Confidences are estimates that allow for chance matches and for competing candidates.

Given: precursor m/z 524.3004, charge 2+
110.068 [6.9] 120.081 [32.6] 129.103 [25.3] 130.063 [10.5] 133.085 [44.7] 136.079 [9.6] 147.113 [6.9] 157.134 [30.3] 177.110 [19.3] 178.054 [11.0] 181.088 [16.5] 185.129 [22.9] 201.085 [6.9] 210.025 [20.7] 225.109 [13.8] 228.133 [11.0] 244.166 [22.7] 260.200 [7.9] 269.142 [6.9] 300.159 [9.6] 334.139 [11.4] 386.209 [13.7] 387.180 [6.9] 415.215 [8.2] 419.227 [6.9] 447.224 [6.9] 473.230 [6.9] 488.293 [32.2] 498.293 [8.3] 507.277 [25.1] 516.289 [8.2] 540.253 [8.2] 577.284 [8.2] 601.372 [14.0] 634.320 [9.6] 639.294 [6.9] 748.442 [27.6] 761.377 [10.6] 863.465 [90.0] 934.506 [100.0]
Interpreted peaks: y1 +K = 147.113, y2 +P = 244.166, y4 +PF = 488.293, y5 +L = 601.372, y6 +F = 748.442, y7 +D = 863.465, y8 +A = 934.506, b2 +IA = 185.129, b3 +D = 300.159, b4 +F = 447.224, y1-H2O = 129.103, a2 = 157.134, a4 = 419.227, internal-ADF = 334.139, imm(F) = 120.081
Assignment: IADFLPFPK (0.99)
Calculated monoisotopic mass: 1046.5801 Da
Mass error: +5.9 ppm
Matched intensity: 59%
Order not shown by the fragments: P6-F7

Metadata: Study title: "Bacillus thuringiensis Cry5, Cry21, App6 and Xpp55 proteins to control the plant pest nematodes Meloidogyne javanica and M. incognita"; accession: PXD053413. The sample comes from Bacillus thuringiensis. Proteolysis: trypsin. MS instrument: TripleTOF 6600.